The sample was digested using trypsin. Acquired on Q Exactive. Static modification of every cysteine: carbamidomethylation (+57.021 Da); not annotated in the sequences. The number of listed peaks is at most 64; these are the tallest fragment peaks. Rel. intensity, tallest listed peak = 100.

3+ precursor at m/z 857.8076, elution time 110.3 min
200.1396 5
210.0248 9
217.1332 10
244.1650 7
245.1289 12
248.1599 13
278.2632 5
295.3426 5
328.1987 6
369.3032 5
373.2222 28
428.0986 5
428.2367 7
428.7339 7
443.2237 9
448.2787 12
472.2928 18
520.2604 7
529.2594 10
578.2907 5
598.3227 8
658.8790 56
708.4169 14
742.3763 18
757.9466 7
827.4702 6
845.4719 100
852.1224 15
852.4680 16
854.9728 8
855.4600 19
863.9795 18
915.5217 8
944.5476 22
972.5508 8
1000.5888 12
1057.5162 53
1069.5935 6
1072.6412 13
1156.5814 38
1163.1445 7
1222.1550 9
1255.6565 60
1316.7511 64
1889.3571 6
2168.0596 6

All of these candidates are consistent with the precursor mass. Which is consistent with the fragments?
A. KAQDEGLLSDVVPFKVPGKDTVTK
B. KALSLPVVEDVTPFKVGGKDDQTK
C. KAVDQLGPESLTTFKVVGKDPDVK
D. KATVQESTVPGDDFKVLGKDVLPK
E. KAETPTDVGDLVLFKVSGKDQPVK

Candidate A.

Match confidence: 99%
Identified fragments: 845.4719 = y8, 1316.7511 = y12, 1255.6565 = b12, 658.8790 = y12^2, 1057.5162 = b10, 1156.5814 = b11, 373.2222 = int. PFK, 944.5476 = y9, 855.4600 = b8, 863.9795 = b16^2, 742.3763 = b7, 472.2928 = int. VPFK, 852.1224 = precursor-NH3^3, 708.4169 = y13^2, 248.1599 = y2, 1072.6412 = y10, 448.2787 = y4, 1000.5888 = y19^2, 245.1289 = int. PF, 529.2594 = b10^2, 217.1332 = int. PF-CO, 1222.1550 = y23^2, 443.2237 = b4, 598.3227 = int. PGKDTV, 854.9728 = b16-H2O^2, 915.5217 = y17^2, 520.2604 = b10-H2O^2, 428.2367 = b8^2, 757.9466 = y14^2, 827.4702 = y8-H2O, 328.1987 = b3, 200.1396 = b2